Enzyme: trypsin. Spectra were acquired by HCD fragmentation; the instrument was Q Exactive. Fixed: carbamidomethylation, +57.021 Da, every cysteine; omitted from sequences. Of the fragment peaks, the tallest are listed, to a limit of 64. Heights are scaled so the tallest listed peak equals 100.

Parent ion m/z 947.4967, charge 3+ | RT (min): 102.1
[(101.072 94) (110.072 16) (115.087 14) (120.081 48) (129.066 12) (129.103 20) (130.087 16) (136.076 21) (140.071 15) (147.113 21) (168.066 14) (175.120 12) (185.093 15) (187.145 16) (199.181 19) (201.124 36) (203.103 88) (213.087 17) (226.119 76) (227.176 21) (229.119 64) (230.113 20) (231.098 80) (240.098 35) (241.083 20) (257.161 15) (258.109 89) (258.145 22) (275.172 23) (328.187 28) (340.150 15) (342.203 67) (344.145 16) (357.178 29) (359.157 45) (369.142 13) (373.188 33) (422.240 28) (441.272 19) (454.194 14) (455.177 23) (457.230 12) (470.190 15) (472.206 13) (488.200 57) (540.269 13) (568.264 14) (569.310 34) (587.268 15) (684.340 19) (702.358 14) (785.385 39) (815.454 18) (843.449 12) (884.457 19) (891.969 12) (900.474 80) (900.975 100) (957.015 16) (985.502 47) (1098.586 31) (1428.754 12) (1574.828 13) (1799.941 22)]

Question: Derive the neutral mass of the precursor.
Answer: 2839.468 Da [(m/z − 1.00728) × 3].

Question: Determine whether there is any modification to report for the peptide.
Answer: Yes (a diglycine remnant of ubiquitin on K14).

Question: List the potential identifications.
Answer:
* TEQEVDIILPQFSK[+114.0429]LTVTDFFQK: confident

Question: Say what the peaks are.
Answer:
| m/z | ion |
|---|---|
| 101.072 | immonium Q |
| 120.081 | immonium F |
| 129.103 | y1-H2O |
| 130.087 | y1-NH3 |
| 147.113 | y1 |
| 199.181 | internal II-CO |
| 201.124 | internal TV |
| 203.103 | a2 |
| 213.087 | b2-H2O |
| 226.119 | internal PQ |
| 227.176 | internal II |
| 229.119 | internal EV |
| 230.113 | internal EQ-CO |
| 231.098 | b2 |
| 240.098 | internal EQ-H2O |
| 257.161 | y2-H2O |
| 258.109 | internal EQ |
| 258.145 | y2-NH3 |
| 275.172 | y2 |
| 328.187 | internal VDI |
| 342.203 | internal DII |
| 344.145 | internal EVD |
| 357.178 | internal QEV |
| 359.157 | b3 |
| 373.188 | internal PQF |
| 422.240 | y3 |
| 441.272 | internal VDII |
| 457.230 | internal EVDI |
| 470.190 | b4-H2O |
| 472.206 | internal QEVD |
| 488.200 | b4 |
| 569.310 | y4 |
| 587.268 | b5 |
| 684.340 | y5 |
| 702.358 | internal PQFSK[+114.0429] |
| 785.385 | y6 |
| 884.457 | y7 |
| 900.474 | y14 2+ |
| 900.975 | y14 2+ isotope |
| 957.015 | y15 2+ |
| 985.502 | y8 |
| 1098.586 | y9 |
| 1574.828 | y12 |
| 1799.941 | y14 |